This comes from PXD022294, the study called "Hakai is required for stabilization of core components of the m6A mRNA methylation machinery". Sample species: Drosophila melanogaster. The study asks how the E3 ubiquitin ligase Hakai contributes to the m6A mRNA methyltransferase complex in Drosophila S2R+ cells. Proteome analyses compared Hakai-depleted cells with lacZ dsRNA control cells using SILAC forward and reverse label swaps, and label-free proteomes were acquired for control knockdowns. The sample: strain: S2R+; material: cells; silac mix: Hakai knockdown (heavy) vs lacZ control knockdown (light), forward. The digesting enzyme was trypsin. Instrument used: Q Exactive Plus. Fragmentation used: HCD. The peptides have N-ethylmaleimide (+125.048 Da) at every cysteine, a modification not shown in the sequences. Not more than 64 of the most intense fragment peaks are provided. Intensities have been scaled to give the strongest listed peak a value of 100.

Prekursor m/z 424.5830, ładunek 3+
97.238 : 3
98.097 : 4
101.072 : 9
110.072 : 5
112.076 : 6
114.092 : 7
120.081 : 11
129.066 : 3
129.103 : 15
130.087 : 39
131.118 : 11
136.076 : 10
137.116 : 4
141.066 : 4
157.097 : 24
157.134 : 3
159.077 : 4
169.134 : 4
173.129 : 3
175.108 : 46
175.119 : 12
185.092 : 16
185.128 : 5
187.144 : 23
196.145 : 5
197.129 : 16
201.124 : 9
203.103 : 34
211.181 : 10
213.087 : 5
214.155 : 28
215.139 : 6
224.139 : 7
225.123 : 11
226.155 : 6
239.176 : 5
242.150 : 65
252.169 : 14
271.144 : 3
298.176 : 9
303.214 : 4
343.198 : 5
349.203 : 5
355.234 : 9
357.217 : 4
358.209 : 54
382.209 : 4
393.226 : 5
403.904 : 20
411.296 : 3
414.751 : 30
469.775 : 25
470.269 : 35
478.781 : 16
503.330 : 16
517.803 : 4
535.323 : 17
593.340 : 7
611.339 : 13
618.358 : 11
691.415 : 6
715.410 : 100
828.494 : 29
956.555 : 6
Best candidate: TTIQLPDSLKR [0.99]
Mods: none
Chemical formula: C55H98N16O18
Calculated mass: 1270.7245 Da
Precursor mass error: +2.1 ppm
Explained intensity: 71%
Bonds covered: 8 of 10
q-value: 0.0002
From protein: CP60 (Map60, Q24147)
Position in protein: 228-238
Protein's organism: Drosophila melanogaster
Neutral mass: 1270.727 Da
Explained peaks: {"175.119": "y1", "303.214": "y2", "503.330": "y4", "252.169": "y4(2+)", "618.358": "y5", "715.410": "y6", "358.209": "y6(2+)", "828.494": "y7", "414.751": "y7(2+)", "956.555": "y8", "478.781": "y8(2+)", "535.323": "y9(2+)", "357.217": "y9(3+)", "203.103": "b2", "349.203": "y6-18(2+)", "469.775": "y8-18(2+)", "470.269": "y8-17(2+)", "185.092": "b2-18", "298.176": "b3-18", "175.108": "a2", "173.129": "internal-SL-28", "187.144": "internal-TI-28", "197.129": "internal-TI-18", "201.124": "internal-SL", "213.087": "internal-PD", "214.155": "internal-IQ-28", "215.139": "internal-TI", "242.150": "internal-IQ", "343.198": "internal-TIQ", "355.234": "internal-IQL", "101.072": "immonium Q"}